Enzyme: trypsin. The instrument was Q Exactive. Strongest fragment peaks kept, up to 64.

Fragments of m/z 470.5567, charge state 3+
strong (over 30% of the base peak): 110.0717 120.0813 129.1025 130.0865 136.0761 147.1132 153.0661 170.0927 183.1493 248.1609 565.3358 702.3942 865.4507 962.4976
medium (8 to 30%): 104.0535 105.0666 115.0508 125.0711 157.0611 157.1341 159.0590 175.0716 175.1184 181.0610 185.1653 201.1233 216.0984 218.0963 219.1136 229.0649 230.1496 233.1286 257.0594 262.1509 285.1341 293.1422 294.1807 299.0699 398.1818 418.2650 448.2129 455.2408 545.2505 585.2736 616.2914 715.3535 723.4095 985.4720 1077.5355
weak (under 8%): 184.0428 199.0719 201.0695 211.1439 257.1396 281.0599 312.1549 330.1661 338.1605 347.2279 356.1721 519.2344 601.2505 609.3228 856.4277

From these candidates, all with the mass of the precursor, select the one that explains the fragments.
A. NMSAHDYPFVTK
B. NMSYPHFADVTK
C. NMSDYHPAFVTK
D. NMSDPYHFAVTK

Option D, NMSDPYHFAVTK. Matched b and y fragment ions: 4 for A, 4 for B, 6 for C and 9 for D.

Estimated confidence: 0.99
Assignments:
| m/z | ion |
|---|---|
| 110.0717 | imm H |
| 129.1025 | y1-H2O |
| 962.4976 | y8 |
| 702.3942 | y6 |
| 248.1609 | y2 |
| 147.1132 | y1 |
| 136.0761 | imm Y |
| 120.0813 | imm F |
| 130.0865 | y1-NH3 |
| 565.3358 | y5 |
| 865.4507 | y7 |
| 104.0535 | imm M |
| 218.0963 | a2 |
| 616.2914 | int. PYHFA |
| 398.1818 | int. PYH |
| 285.1341 | int. HF |
| 715.3535 | int. PYHFAV |
| 418.2650 | y4 |
| 1077.5355 | y9 |
| 230.1496 | y2-H2O |
| 229.0649 | b2-NH3 |
| 545.2505 | int. PYHF |
| 219.1136 | int. FA |
| 455.2408 | int. HFAV |
| 201.1233 | y4-NH3(2+) |
| 347.2279 | y3 |
| 356.1721 | int. HFA |
| 519.2344 | int. YHFA |
| 257.1396 | int. HF-CO |